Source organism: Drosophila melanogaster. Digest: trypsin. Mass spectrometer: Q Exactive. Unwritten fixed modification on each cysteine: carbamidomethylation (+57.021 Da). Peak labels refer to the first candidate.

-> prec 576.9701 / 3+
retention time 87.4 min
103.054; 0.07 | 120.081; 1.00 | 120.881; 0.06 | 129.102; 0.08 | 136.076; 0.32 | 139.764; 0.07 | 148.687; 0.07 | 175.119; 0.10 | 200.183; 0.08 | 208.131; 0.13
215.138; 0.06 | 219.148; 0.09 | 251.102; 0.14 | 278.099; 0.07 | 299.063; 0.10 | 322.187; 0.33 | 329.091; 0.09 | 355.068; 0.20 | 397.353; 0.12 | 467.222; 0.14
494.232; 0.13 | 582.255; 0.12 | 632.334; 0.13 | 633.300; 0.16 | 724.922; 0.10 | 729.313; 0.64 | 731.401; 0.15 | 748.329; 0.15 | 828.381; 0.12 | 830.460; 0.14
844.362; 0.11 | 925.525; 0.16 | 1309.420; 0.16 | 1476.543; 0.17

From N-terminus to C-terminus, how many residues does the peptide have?
Length: 14 residues.

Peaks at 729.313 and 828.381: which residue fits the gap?
The gap is 99.068, which matches valine (V), residue mass 99.068.

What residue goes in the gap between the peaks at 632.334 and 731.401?
Spacing 99.067 -> valine (V), residue mass 99.068.

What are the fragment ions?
{"y1 +R": 175.119, "y3 +YE": 467.222, "y5 +FD": 729.313, "y6 +V": 828.381, "b5": 632.334, "b6 +V": 731.401, "Imm-F": 120.081, "Imm-Y": 136.076}

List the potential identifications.
KLFNEVVAVFDYER (confident)

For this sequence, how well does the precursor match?
Theoretical m/z = 576.9700, thus error = +0.1 ppm.

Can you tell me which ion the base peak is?
m/z 120.081 = Imm-F; the immonium ion of phenylalanine.

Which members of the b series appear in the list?
b5 and b6.

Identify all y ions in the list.
y1, y3, y5 and y6.